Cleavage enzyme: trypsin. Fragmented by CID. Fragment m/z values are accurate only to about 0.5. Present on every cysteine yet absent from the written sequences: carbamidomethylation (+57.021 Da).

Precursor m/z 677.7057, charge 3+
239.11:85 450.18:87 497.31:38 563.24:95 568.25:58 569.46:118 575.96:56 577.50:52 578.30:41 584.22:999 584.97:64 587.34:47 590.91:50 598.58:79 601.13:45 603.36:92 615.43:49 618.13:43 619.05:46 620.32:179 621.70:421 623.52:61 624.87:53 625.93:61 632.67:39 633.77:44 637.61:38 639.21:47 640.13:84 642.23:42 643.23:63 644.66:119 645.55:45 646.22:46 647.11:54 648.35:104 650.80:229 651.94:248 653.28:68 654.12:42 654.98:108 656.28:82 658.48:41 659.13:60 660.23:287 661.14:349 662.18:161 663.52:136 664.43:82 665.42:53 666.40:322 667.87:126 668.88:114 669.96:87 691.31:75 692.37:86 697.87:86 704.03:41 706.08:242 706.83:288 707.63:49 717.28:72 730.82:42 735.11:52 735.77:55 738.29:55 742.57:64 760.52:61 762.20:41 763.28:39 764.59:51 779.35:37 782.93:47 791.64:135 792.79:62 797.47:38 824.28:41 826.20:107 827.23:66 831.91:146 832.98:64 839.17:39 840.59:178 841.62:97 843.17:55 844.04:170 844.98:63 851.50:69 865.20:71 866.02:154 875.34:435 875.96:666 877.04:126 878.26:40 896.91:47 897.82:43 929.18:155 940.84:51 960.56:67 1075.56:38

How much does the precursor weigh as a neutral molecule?
Take the m/z, subtract 1.00728, multiply what remains by 3, and you get 2030.095 Da.

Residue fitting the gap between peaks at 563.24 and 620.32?
The residue mass of glycine (G) is 57.02, which matches the gap of 57.08.

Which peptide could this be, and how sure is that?
NKLDENLLITWAGIFQR [very strong]

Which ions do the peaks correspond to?
450.18 y3, 563.24 y4, 620.32 y5, 691.31 y6, 706.83 b12++, 791.64 b14++, 929.18 b16++

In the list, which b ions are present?
b12, b14 and b16.

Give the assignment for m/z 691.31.
That peak, m/z 691.31, is y6: the last 6 residues (AGIFQR), charge 1+.